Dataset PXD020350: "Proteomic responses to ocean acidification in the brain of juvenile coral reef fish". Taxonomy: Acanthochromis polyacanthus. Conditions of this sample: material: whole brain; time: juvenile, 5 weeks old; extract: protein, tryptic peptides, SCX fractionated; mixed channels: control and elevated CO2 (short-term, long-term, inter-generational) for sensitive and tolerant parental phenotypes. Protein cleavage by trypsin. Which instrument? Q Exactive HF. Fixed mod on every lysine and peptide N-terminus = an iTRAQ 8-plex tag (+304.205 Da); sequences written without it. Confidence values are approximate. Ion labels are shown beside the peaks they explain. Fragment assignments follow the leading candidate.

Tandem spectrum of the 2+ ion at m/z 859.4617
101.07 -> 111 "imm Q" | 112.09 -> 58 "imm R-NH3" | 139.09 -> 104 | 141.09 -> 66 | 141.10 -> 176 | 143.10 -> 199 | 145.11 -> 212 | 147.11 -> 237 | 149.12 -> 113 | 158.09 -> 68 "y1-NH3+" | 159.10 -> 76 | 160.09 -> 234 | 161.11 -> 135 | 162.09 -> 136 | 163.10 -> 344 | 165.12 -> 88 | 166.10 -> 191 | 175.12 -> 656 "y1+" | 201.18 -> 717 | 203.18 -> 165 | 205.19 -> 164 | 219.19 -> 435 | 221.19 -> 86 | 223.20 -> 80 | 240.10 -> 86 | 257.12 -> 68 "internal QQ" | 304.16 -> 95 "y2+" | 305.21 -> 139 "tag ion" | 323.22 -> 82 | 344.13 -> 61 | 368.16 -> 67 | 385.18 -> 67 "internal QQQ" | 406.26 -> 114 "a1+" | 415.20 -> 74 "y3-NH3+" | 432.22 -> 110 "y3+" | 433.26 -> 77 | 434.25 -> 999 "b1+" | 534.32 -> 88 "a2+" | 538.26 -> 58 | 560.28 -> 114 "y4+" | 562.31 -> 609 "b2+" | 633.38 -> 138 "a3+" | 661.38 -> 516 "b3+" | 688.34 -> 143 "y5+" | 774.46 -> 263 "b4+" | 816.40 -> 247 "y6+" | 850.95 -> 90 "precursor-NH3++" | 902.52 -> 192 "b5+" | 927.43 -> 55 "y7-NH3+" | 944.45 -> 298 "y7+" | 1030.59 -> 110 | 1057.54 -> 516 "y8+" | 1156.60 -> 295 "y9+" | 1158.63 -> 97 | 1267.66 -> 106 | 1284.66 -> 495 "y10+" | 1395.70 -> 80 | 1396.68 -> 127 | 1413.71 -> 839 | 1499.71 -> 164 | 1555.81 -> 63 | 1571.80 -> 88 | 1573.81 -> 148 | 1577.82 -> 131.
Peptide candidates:
1. EQVLQQQQQER [99%]
Mods: only the fixed ones | Chemical formula: C64[13C]7H120N23[15N]O25 | Calculated monoisotopic mass: 1716.9062 Da | Error: +1.6 ppm | Backbone bonds with an ion: 10 of 10 | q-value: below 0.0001 | From protein: Bassoon presynaptic cytomatrix protein (BSN, A0A3Q1ESH1) | Position in protein: 2391-2401 | Species: Acanthochromis polyacanthus | Order not shown by the fragments: none